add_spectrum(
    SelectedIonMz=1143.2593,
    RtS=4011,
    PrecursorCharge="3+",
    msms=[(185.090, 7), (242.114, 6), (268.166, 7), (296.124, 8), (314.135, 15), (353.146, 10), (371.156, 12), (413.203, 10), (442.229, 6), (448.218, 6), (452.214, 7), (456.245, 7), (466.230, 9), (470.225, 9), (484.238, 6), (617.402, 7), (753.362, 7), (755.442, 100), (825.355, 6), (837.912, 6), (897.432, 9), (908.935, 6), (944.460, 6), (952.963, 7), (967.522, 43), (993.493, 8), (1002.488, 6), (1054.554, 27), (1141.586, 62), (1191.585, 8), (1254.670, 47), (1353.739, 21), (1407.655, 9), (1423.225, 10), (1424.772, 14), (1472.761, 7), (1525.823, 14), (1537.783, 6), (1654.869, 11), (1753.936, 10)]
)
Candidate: IGPSEVENALMEHPAVVETAVISSPDPVRGEVV
ID confidence: very likely, 90%
Close rivals: none close
Monoisotopic mass: 3426.7341 Da
Precursor mass error: +6.4 ppm
Bond coverage: 15 of 32
Protein: Acyl-coenzyme A synthetase ACSM2A, mitochondrial (ACSM2A, Q08AH3)
Organism: Homo sapiens
Precursor neutral mass: 3426.756 Da
Fragment assignments: 755.442 [y7] | 1141.586 [y11] | 1254.670 [y12] | 967.522 [y9] | 1054.554 [y10] | 1353.739 [y13] | 314.135 [int PSE] | 1525.823 [y15] | 1424.772 [y14] | 371.156 [int GPSE] | 1654.869 [y16] | 1753.936 [y17] | 1423.225 [y27++] | 413.203 [int PSEV] | 1407.655 [b13] | 466.230 [b5-H2O] | 897.432 [b9] | 993.493 [b10-NH3] | 296.124 [int PSE-H2O] | 268.166 [b3] | 1472.761 [y28++] | 456.245 [a5] | 185.090 [int PS] | 484.238 [b5] | 242.114 [int GPS] | 1002.488 [b19++] | 837.912 [b16++]

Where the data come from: Sample: Homo sapiens. Fragmentation was done with HCD.